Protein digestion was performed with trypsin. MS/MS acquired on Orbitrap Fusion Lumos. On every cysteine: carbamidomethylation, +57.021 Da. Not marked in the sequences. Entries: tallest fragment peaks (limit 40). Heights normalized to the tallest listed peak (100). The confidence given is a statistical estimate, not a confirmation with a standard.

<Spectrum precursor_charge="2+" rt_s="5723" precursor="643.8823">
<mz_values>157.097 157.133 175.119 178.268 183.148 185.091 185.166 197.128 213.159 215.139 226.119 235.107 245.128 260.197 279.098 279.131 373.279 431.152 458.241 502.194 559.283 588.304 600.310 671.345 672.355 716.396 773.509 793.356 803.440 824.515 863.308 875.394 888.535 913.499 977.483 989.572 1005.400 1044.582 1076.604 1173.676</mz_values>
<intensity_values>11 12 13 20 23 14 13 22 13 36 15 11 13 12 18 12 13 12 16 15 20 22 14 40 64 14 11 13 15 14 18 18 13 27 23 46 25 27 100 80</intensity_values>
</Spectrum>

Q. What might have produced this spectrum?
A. {"LPSTDSVLTLLK": "99%"}

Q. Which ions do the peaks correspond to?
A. a2 at 183.148, y2 at 260.197, y3 at 373.279, y7 at 773.509, y8 at 888.535, y9 at 989.572, y10 at 1076.604, y11 at 1173.676